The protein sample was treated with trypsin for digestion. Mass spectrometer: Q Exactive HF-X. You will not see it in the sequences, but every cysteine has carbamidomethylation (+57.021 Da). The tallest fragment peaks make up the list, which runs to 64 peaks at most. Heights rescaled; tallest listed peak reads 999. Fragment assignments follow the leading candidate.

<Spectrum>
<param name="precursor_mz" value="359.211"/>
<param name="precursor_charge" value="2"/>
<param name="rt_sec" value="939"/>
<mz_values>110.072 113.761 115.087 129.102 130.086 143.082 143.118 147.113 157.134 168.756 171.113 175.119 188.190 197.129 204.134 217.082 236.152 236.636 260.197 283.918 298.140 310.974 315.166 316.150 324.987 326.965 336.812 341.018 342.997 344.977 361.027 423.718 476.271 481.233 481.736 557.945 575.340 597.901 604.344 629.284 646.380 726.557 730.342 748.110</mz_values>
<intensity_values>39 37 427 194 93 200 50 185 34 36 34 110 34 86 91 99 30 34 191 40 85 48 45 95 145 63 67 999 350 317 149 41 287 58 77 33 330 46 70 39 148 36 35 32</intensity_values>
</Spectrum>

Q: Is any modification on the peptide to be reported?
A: No, there is none to report.

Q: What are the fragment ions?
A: 115.087 (a2) | 129.102 (y1-H2O) | 130.086 (y1-NH3) | 143.082 (b2) | 147.113 (y1) | 260.197 (y2) | 298.140 (int. VSE-H2O) | 316.150 (int. VSE) | 476.271 (y4) | 575.340 (y5) | 646.380 (y6)

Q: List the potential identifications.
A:
- AAVSEIK	strong

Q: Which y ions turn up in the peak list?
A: y1, y2, y4, y5 and y6.

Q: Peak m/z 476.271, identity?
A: The ion y4 gives the peak at m/z 476.271; it corresponds to the last 4 residues (SEIK), charge 1+.

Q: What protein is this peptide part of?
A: Multifunctional 2-oxoglutarate metabolism enzyme (kgd, P9WIS5, Mycobacterium tuberculosis), residues 1081 to 1087.